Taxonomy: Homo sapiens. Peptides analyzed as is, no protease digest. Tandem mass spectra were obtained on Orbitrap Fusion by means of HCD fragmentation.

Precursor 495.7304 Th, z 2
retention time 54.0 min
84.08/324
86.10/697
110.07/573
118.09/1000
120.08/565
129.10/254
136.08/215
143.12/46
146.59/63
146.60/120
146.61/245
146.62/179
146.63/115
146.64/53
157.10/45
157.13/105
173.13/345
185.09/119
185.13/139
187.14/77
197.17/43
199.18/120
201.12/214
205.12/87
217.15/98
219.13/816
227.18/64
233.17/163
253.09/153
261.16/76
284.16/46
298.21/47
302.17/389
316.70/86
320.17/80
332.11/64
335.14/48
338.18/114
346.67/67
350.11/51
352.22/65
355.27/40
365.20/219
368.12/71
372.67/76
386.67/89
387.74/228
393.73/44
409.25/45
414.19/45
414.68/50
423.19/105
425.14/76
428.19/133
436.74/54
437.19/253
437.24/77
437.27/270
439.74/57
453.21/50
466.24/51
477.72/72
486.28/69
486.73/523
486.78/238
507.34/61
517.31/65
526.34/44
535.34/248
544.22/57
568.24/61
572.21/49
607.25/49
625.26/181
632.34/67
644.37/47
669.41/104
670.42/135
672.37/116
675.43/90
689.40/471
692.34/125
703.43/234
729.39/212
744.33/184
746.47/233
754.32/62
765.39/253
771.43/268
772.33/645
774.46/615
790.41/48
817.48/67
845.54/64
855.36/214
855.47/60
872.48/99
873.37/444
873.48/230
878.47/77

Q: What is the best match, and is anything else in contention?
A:
* SLHDDGFTV (confidence 0.99)

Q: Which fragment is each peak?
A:
118.09,y(1)
219.13,y(2)
86.10,immonium L/I
772.33,b(7)
110.07,immonium H
120.08,immonium F
486.73,p-H2O²⁺
873.37,b(8)
173.13,a(2)
437.19,b(8)²⁺
201.12,b(2)
855.36,b(8)-H2O
744.33,a(7)
625.26,b(6)
253.09,internal HD
428.19,b(8)-H2O²⁺
338.18,b(3)
386.67,b(7)²⁺
320.17,b(3)-H2O
425.14,internal HDDG
368.12,internal HDD
754.32,b(7)-H2O
568.24,b(5)
453.21,b(4)
607.25,b(6)-H2O

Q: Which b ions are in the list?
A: b2, b3, b4, b5, b6, b7 and b8.

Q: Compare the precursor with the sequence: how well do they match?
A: Error in ppm: +0.8 (calculated m/z 495.7300).